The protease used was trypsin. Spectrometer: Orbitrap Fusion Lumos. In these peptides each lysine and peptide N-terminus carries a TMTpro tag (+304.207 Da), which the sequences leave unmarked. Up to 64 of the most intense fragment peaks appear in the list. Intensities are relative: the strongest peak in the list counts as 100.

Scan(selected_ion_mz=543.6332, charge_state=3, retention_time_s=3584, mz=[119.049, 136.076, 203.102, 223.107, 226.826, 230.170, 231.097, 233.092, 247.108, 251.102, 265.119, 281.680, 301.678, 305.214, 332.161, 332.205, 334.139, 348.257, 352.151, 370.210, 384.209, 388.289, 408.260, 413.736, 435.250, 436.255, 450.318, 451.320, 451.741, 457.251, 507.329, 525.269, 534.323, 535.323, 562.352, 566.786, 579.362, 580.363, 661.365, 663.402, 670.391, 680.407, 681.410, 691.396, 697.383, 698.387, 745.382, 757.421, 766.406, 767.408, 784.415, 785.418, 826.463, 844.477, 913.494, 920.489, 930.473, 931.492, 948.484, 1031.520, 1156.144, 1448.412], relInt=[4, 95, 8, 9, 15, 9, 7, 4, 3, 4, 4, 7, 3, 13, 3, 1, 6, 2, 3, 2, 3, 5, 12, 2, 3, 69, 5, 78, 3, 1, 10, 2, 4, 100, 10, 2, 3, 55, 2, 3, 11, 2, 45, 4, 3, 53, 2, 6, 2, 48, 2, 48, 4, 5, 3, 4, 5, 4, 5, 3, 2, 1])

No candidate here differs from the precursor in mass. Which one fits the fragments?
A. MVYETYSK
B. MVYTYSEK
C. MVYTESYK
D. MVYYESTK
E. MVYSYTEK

Select E (MVYSYTEK).

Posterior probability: 0.99
Marked peaks:
535.32: b(2)
136.08: immonium Y
451.32: y(1)
436.26: b(1)
580.36: y(2)
698.39: b(3)
785.42: b(4)
767.41: b(4)-H2O
681.41: y(3)
305.21: cleaved tag
408.26: a(1)
670.39: a(3)
562.35: y(2)-H2O
507.33: a(2)
223.11: YS-CO internal
203.10: TE-CO internal
281.68: y(2)-H2O 2+
231.10: TE internal
757.42: a(4)
334.14: SYT-H2O internal
948.48: b(5)
930.47: b(5)-H2O
844.48: y(4)
265.12: YT internal
233.09: YS-H2O internal
920.49: a(5)
826.46: y(4)-H2O
251.10: YS internal
663.40: y(3)-H2O
247.11: YT-H2O internal
1031.52: b(6)-H2O
352.15: SYT internal
913.49: y(5)-H2O
413.74: y(4)-H2O 2+
332.21: y(3)-H2O 2+
457.25: y(5)-H2O 2+